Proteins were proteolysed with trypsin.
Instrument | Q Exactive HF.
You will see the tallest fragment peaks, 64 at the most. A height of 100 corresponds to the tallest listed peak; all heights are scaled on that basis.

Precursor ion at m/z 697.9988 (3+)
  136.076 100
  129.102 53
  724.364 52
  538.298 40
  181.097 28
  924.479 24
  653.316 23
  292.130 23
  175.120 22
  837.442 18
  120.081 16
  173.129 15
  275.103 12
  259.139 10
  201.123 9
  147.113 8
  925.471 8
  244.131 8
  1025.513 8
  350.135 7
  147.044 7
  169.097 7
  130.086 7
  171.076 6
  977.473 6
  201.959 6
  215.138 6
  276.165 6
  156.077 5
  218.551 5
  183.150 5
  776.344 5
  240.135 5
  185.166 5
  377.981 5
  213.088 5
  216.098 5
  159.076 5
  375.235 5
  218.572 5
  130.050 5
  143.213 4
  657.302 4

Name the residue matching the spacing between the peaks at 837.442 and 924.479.
They sit 87.037 apart, and that matches serine (S) (residue mass 87.032).

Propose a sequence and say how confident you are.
{"YQSTKSGDEATSLADYVTR": "confident, 99%"}

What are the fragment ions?
136.076 → Y immonium
173.129 → int. SL-CO
175.120 → y1
201.123 → int. SL
216.098 → int. QS
259.139 → y2-NH3
275.103 → b2-NH3
276.165 → y2
292.130 → b2
350.135 → int. ADY
375.235 → y3
538.298 → y4
653.316 → y5
724.364 → y6
837.442 → y7
924.479 → y8
1025.513 → y9

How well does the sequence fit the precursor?
Error -0.5 ppm vs. calculated m/z 697.9992.

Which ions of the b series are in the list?
b2.

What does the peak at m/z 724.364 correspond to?
At m/z 724.364 the ion is y6, which denotes the last 6 residues (ADYVTR), charge 1+.

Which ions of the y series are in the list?
y1, y2, y3, y4, y5, y6, y7, y8 and y9.